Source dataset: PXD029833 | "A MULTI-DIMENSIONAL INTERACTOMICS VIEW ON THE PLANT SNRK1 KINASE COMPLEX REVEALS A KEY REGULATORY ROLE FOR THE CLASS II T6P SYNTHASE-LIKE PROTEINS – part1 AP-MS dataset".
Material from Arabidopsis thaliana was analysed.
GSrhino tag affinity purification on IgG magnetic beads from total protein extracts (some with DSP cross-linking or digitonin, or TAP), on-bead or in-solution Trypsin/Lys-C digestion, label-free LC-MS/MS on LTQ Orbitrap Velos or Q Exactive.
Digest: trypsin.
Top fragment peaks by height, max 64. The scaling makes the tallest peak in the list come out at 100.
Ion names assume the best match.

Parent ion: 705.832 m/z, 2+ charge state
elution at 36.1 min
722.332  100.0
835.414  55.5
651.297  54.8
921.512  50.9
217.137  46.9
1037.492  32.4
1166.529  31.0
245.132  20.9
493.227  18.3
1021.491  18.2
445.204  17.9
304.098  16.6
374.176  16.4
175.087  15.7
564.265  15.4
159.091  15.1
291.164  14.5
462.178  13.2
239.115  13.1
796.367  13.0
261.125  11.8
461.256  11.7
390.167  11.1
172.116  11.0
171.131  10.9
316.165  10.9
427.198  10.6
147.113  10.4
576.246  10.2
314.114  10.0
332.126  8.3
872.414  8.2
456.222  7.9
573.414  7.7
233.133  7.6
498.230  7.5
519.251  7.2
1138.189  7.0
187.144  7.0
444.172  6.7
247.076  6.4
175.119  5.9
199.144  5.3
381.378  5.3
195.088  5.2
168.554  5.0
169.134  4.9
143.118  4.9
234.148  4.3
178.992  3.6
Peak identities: y1 147.11, y2 234.15, y3 291.16, y5 493.23, y6 564.27, y7 651.30, y8 722.33, y9 835.41, y10 1037.49, y10^2 519.25, y11 1166.53, b2 245.13, b3 374.18, b4 576.25, a2 217.14, int EW(+15.99)-H2O 314.11, int W(+15.99)L 316.17, int EW(+15.99) 332.13, immonium W 159.09
First choice: MLEW(+15.99)LASASDGSK
Match confidence: good, 90%
Runners-up: M(+15.99)LEWLASASDGSK (speculative, 5%)
Positional isomers that this scan does not fully resolve.
PTMs: oxidation on W4
Backbone bonds with an ion: 10 of 12